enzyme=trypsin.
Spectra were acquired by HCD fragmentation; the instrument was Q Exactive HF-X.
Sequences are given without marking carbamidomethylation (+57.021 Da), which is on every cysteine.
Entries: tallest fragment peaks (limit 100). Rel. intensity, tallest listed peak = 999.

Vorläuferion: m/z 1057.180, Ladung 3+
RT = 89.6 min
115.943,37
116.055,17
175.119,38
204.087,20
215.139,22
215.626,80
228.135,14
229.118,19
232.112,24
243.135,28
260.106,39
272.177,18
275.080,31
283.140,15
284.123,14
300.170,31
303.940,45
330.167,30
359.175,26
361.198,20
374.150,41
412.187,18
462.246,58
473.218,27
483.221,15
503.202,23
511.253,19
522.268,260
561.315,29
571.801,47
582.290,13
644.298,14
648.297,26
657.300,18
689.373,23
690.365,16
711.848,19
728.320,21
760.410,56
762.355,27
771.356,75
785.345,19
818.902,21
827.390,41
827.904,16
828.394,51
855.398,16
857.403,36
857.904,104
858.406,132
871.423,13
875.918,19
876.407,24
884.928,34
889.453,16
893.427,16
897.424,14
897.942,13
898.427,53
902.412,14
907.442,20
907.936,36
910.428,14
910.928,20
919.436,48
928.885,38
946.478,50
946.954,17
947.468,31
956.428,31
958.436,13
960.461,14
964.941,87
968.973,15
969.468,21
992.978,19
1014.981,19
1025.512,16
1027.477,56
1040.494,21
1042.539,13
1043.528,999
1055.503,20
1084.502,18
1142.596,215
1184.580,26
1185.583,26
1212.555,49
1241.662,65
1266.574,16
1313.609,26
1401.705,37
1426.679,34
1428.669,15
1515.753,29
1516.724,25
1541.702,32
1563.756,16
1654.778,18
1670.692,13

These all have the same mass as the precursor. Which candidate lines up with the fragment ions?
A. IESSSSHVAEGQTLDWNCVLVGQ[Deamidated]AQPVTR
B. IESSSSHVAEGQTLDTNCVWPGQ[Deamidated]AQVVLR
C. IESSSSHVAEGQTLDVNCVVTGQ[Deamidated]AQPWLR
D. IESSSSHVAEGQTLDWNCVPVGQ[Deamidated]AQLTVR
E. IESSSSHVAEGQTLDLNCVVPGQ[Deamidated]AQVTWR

Which one? E, IESSSSHVAEGQTLDLNCVVPGQ[Deamidated]AQVTWR.

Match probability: 98%
Peak identities: 175.119 -> y1; 215.139 -> a2; 228.135 -> internal LN; 229.118 -> internal LD; 232.112 -> internal CV-CO; 243.135 -> b2; 260.106 -> internal CV; 275.080 -> internal NC; 284.123 -> internal PGQ[Deamidated]; 330.167 -> b3; 359.175 -> internal CVV; 361.198 -> y2; 374.150 -> internal NCV; 462.246 -> y3; 473.218 -> internal NCVV; 483.221 -> internal PGQ[Deamidated]AQ; 522.268 -> y9++; 561.315 -> y4; 571.801 -> y10++; 582.290 -> internal PGQ[Deamidated]AQV; 648.297 -> b13-H2O++; 657.300 -> b13++; 689.373 -> y5; 728.320 -> b7; 760.410 -> y6; 762.355 -> b15-H2O++; 771.356 -> b15++; 818.902 -> b16-H2O++; 827.390 -> b8; 827.904 -> b16++; 875.918 -> b17-H2O++; 876.407 -> b17-NH3++; 884.928 -> b17++; 889.453 -> y7; 898.427 -> b9; 946.478 -> y8; 956.428 -> b18-NH3++; 964.941 -> b18++; 1025.512 -> y9-H2O; 1027.477 -> b10; 1043.528 -> y9; 1055.503 -> b20-NH3++; 1084.502 -> b11; 1142.596 -> y10; 1212.555 -> b12; 1241.662 -> y11; 1313.609 -> b13; 1401.705 -> y12; 1426.679 -> b14; 1515.753 -> y13; 1541.702 -> b15; 1654.778 -> b16